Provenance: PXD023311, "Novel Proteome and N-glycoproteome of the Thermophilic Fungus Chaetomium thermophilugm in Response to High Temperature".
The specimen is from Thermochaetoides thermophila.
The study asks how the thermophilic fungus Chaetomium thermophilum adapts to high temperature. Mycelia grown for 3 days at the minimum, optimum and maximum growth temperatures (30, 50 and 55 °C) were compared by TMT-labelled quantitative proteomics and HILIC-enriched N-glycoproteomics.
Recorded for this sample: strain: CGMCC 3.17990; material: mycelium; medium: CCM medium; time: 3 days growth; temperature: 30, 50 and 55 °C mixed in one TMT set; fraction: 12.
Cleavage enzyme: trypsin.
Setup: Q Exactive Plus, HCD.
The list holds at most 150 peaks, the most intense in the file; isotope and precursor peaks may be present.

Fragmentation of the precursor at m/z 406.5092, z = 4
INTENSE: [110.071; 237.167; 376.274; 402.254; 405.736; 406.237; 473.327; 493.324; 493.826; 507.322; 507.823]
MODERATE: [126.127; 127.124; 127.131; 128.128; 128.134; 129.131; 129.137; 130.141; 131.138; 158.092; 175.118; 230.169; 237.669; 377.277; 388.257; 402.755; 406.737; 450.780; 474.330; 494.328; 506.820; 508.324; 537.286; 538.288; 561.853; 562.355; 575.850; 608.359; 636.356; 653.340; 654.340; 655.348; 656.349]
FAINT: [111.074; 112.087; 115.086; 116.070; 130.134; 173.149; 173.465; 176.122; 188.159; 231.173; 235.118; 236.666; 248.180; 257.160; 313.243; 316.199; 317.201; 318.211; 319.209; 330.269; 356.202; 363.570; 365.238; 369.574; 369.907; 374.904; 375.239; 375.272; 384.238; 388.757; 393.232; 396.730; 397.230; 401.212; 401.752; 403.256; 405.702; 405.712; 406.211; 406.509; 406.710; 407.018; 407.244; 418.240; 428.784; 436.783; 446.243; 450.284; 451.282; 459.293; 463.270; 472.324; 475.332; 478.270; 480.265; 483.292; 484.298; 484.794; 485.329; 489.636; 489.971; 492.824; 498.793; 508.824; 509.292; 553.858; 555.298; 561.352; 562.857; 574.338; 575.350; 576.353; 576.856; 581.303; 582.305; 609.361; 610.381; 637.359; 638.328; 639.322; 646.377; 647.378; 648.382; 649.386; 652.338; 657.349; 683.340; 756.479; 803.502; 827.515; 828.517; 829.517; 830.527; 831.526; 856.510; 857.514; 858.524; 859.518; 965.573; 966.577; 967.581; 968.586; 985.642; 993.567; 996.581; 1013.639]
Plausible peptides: {"(tmt)-SEK(tmt)PLHPK(tmt)": "99%"}
Formula: C66[13C]12H130N15[15N]3O18 | Error: -2.9 ppm | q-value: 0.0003 | Species: Chaetomium thermophilum | Neutral mass: 1622.008 Da
Peak labels: 110.07 = immonium H | 111.07 = immonium H M+1 | 126.13 = tag reporter | 127.12 = tag reporter | 127.13 = tag reporter | 128.13 = tag reporter | 128.13 = tag reporter | 129.13 = tag reporter | 129.14 = tag reporter | 130.13 = tag reporter | 130.14 = tag reporter | 131.14 = tag reporter | 230.17 = tag ion | 231.17 = tag ion M+1 | 235.12 = int HP | 237.17 = y2++ | 237.67 = y2++ M+1 | 317.20 = b1+ | 376.27 = y1+ | 377.28 = y1+ M+1 | 384.24 = b6+++ | 402.25 = b3++ | 402.76 = b3++ M+1 | 403.26 = b3++ M+2 | 406.51 = prec++++ | 446.24 = b2+ | 450.78 = b4++ | 451.28 = b4++ M+1 | 473.33 = y2+ | 474.33 = y2+ M+1 | 475.33 = y2+ M+2 | 507.32 = b5++ | 507.82 = b5++ M+1 | 508.32 = b5++ M+2 | 508.82 = b5++ M+3 | 575.85 = b6++ | 576.35 = b6++ M+1 | 576.86 = b6++ M+2 | 610.38 = y3+ | 803.50 = b3+ | 985.64 = a5+ | 1013.64 = b5+